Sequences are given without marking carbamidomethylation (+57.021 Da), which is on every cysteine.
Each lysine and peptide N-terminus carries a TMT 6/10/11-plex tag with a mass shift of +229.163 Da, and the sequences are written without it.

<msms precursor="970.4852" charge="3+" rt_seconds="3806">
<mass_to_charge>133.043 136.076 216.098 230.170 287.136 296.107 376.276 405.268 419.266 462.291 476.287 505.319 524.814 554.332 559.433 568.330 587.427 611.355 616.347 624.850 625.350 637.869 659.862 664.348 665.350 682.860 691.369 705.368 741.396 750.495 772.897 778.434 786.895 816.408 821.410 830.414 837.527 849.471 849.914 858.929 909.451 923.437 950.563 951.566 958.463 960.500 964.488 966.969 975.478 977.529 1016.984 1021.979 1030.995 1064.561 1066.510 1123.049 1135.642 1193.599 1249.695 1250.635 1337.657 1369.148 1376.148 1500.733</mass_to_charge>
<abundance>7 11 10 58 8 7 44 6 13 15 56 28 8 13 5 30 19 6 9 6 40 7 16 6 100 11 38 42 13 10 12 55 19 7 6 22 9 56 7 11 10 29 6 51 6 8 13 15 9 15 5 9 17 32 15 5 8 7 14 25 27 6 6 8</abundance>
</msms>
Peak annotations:
  376.28 y1 +K
  505.32 y2 +E
  665.35 y3 +C
  778.43 y4 +I
  849.47 y5 +A
  977.53 y6 +Q
  1064.56 y7 +S
  1193.60 y8 +E
  1250.64 y9 +G
  1337.66 y10 +S
  1500.73 y11 +Y
  587.43 b1 +K
  750.50 b2 +Y
  837.53 b3 +S
  419.27 b3++
  951.57 b4 +N
  476.29 b4++
  524.81 b5++ +P
  1135.64 b6 +S
  568.33 b6++
  1249.70 b7 +N
  625.35 b7++
  705.37 b8++ +C
  786.90 b9++ +Y
  830.41 b10++ +S
  858.93 b11++ +G
  966.97 b13++ +ES
  1031.00 b14++ +Q
  1066.51 b15++ +A
  1123.05 b16++ +I
  960.50 y6-NH3
  616.35 b7-H2O++
  821.41 b10-H2O++
  849.91 b11-H2O++
  1021.98 b14-H2O++
  559.43 a1
  964.49 prec-H2O+++
  216.10 int SQ
  287.14 int SQA
  133.04 Imm-C(cam)
  136.08 Imm-Y
  230.17 whole tag
Assignment: KYSNPSNCYSGESQAICEK (99%)
PTMs: only the fixed ones | Chemical formula: C115[13C]12H200N29[15N]3O41S2 | Precursor error: +1.2 ppm | Matched intensity: 80% | Bonds covered: 18 of 18 | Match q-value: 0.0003 | Measured neutral mass: 2908.434 Da

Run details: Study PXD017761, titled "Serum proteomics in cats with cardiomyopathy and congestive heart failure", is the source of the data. Organism of origin: Felis catus. Conditions of this sample: material: serum. Digestion protease: trypsin. Measurements were performed with Q Exactive as the instrument.